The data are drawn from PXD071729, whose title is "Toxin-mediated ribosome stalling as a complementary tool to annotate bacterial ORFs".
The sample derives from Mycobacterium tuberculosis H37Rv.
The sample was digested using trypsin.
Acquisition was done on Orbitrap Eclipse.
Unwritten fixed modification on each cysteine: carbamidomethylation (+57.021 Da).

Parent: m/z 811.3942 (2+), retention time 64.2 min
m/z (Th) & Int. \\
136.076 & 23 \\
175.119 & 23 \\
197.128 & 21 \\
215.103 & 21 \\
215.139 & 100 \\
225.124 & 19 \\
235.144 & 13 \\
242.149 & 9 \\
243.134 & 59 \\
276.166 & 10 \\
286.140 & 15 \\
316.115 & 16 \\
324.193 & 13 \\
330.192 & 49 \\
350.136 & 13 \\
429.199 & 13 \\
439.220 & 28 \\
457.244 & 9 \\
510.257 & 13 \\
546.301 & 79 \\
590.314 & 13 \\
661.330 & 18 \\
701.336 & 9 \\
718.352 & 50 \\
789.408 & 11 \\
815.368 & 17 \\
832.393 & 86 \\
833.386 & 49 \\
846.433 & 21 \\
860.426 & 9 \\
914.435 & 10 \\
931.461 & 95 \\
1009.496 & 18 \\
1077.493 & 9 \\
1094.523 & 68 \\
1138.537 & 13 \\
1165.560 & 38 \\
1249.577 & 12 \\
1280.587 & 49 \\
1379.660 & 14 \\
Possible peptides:
#1 ELVDAYVNGDGNVTR 0.99
Modified residues: none | Formula: C68H108N20O26 | Calculated mass: 1620.7744 Da | Share of listed intensity explained: 75% | Protein: Iron-sulfur cluster assembly SufBD family protein Rv1461 (Rv1461, P9WFP7) | Location: 485-499 | Taxon: Mycobacterium tuberculosis | Precursor neutral mass: 1620.774 Da
Assigned peaks: immonium Y (136.08) | y1+ (175.12) | int VD (215.10) | a2+ (215.14) | b2-H2O+ (225.12) | b2+ (243.13) | y2+ (276.17) | int VDA (286.14) | b3-H2O+ (324.19) | int DAY (350.14) | b4-H2O+ (439.22) | b5-H2O+ (510.26) | y5+ (546.30) | y6+ (661.33) | y7+ (718.35) | y8-NH3+ (815.37) | y8+ (832.39) | y9-NH3+ (914.44) | y9+ (931.46) | y10-NH3+ (1077.49) | y10+ (1094.52) | y11+ (1165.56) | y12+ (1280.59) | y13+ (1379.66)